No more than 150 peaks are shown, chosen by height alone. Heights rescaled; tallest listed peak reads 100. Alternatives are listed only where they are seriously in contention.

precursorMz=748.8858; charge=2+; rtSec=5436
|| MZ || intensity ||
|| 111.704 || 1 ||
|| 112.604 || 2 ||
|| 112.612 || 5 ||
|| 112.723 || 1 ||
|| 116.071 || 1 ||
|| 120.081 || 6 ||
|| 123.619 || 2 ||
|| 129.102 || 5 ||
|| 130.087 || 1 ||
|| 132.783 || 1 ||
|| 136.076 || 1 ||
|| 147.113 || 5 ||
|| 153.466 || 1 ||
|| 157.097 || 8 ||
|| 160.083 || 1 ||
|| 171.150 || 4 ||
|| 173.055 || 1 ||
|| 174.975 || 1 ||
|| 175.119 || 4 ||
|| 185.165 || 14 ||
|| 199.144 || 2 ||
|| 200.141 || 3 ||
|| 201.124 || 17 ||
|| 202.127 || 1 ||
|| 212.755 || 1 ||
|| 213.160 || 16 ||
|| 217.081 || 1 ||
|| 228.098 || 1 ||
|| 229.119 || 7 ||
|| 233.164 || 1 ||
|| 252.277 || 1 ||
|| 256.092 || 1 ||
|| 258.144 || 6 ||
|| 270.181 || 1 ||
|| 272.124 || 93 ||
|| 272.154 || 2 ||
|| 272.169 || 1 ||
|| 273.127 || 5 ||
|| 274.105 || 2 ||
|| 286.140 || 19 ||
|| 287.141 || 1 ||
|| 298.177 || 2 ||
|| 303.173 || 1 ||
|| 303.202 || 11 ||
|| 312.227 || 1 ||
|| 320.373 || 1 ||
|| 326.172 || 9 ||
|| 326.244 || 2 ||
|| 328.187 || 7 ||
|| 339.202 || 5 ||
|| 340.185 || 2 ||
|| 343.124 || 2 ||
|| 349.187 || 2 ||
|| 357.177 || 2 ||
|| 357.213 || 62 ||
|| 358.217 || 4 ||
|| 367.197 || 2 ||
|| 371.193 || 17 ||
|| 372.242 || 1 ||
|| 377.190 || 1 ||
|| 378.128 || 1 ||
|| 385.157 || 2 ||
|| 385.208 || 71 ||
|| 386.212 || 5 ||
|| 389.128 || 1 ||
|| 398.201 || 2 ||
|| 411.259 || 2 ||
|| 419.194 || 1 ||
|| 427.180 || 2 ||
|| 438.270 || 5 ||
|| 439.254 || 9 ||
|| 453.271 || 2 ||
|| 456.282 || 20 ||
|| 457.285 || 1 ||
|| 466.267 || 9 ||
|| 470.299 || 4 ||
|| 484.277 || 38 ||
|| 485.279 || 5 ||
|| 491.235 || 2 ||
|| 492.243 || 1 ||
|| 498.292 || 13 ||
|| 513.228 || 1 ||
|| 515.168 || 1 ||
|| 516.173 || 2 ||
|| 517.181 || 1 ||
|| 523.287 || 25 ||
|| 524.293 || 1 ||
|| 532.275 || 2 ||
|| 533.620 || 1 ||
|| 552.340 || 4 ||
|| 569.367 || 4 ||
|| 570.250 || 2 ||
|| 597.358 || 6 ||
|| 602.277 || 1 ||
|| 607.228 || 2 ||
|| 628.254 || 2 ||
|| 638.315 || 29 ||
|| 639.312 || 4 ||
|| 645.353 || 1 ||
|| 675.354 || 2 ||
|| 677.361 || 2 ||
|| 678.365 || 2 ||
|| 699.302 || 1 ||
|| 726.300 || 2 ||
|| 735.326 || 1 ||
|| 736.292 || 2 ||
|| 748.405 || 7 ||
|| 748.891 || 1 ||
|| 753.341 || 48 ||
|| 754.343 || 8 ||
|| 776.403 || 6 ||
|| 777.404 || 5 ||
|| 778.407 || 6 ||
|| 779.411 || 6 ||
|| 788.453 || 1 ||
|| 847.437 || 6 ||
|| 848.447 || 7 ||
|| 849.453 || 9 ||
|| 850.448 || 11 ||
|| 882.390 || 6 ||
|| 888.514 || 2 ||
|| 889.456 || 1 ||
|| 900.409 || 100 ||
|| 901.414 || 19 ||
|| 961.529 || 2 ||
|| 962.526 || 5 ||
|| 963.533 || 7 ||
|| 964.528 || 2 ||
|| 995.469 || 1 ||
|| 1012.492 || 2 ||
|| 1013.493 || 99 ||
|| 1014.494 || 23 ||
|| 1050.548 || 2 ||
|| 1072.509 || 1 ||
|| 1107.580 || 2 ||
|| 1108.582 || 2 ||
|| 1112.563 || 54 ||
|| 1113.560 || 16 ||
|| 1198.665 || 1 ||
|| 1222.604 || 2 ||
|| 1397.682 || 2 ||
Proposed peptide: VGDIVIFN(+0.98)DGYGVK
Estimated confidence: 0.99
Next best: -
Modifications: deamidation on N8
Elemental formula: C69H105N15O22
Share of listed intensity explained: 76%
Cleavages seen: 12 of 13
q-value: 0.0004
Source protein: Co-chaperonin GroES (groES, P0A6G1)
Residues: 61-74
Protein's organism: Escherichia coli
Precursor neutral mass: 1495.757 Da
Fragment matches:
120.081  immonium F
129.102  a2
130.087  y1-NH3
136.076  immonium Y
147.113  y1
157.097  b2
173.055  int GD
185.165  int IV-CO
201.124  int DI-CO
202.127  int DI-CO 13C
213.160  int IV
229.119  int DI
272.124  b3
273.127  b3 13C
286.140  int GDI
287.141  int GDI 13C
303.202  y3
326.244  int IVI
328.187  int DIV
357.213  a4
358.217  a4 13C
367.197  b4-H2O
378.128  int FN(+0.98)D
385.208  b4
386.212  b4 13C
456.282  a5
457.285  a5 13C
466.267  y4
484.277  b5
485.279  b5 13C
523.287  y5
524.293  y5 13C
569.367  a6
597.358  b6
638.315  y6
735.326  y7-H2O
753.341  y7
754.343  y7 13C
900.409  y8
901.414  y8 13C
1013.493  y9
1014.494  y9 13C
1112.563  y10
1113.560  y10 13C
1397.682  y13

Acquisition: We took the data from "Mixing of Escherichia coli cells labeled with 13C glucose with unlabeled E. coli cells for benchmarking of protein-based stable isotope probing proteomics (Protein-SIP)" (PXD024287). The biological source of the sample is Escherichia coli. Digestion protease: trypsin. Acquisition details: instrument Q Exactive Plus, fragmentation HCD.